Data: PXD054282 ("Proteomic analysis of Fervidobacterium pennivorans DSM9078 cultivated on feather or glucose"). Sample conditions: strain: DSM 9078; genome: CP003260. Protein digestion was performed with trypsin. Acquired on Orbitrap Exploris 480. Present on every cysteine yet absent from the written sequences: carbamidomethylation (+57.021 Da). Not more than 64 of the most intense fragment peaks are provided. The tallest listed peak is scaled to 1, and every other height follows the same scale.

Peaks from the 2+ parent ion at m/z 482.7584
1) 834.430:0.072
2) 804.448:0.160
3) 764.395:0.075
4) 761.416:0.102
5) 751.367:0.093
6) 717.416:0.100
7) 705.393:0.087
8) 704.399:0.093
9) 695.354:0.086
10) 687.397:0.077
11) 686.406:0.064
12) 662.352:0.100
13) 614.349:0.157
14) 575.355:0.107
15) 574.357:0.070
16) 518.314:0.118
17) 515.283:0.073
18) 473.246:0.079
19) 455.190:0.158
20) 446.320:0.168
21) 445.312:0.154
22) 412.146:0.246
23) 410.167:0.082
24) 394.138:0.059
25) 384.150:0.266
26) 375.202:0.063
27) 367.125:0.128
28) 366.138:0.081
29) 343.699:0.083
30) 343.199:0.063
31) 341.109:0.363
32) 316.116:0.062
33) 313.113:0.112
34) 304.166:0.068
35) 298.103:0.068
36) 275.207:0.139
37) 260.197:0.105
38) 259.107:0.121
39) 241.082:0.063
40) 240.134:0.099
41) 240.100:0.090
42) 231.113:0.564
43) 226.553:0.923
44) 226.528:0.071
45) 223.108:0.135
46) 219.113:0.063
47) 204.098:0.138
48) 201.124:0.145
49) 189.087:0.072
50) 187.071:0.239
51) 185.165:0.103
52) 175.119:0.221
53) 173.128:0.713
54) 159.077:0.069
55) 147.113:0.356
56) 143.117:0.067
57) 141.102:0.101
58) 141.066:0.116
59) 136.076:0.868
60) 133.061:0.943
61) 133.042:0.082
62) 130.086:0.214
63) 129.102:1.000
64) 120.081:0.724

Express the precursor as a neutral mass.
M = (m/z − 1.00728) × 2 = 963.502 Da.

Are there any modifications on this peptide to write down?
No modifications to list.

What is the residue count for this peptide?
Residues: 9.

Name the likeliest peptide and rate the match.
SLEKGVFAN
Confidence in the match: 0.98

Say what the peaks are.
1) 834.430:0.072 [n/a]
2) 804.448:0.160 [n/a]
3) 764.395:0.075 [y7]
4) 761.416:0.102 [b7]
5) 751.367:0.093 [n/a]
6) 717.416:0.100 [n/a]
7) 705.393:0.087 [n/a]
8) 704.399:0.093 [n/a]
9) 695.354:0.086 [n/a]
10) 687.397:0.077 [n/a]
11) 686.406:0.064 [n/a]
12) 662.352:0.100 [n/a]
13) 614.349:0.157 [b6]
14) 575.355:0.107 [n/a]
15) 574.357:0.070 [n/a]
16) 518.314:0.118 [n/a]
17) 515.283:0.073 [b5]
18) 473.246:0.079 [n/a]
19) 455.190:0.158 [n/a]
20) 446.320:0.168 [n/a]
21) 445.312:0.154 [n/a]
22) 412.146:0.246 [n/a]
23) 410.167:0.082 [n/a]
24) 394.138:0.059 [n/a]
25) 384.150:0.266 [n/a]
26) 375.202:0.063 [int GVFA]
27) 367.125:0.128 [n/a]
28) 366.138:0.081 [n/a]
29) 343.699:0.083 [n/a]
30) 343.199:0.063 [n/a]
31) 341.109:0.363 [n/a]
32) 316.116:0.062 [n/a]
33) 313.113:0.112 [n/a]
34) 304.166:0.068 [int GVF]
35) 298.103:0.068 [n/a]
36) 275.207:0.139 [n/a]
37) 260.197:0.105 [n/a]
38) 259.107:0.121 [n/a]
39) 241.082:0.063 [n/a]
40) 240.134:0.099 [n/a]
41) 240.100:0.090 [n/a]
42) 231.113:0.564 [n/a]
43) 226.553:0.923 [n/a]
44) 226.528:0.071 [n/a]
45) 223.108:0.135 [n/a]
46) 219.113:0.063 [n/a]
47) 204.098:0.138 [y2]
48) 201.124:0.145 [b2]
49) 189.087:0.072 [n/a]
50) 187.071:0.239 [y2-NH3]
51) 185.165:0.103 [n/a]
52) 175.119:0.221 [n/a]
53) 173.128:0.713 [a2]
54) 159.077:0.069 [n/a]
55) 147.113:0.356 [n/a]
56) 143.117:0.067 [n/a]
57) 141.102:0.101 [n/a]
58) 141.066:0.116 [n/a]
59) 136.076:0.868 [n/a]
60) 133.061:0.943 [y1]
61) 133.042:0.082 [n/a]
62) 130.086:0.214 [n/a]
63) 129.102:1.000 [n/a]
64) 120.081:0.724 [imm(F)]

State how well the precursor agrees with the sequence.
The error is -0.3 ppm, given a calculated m/z of 482.7585.

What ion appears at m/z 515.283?
The ion b5 accounts for m/z 515.283: the first 5 residues (SLEKG), charge 1+.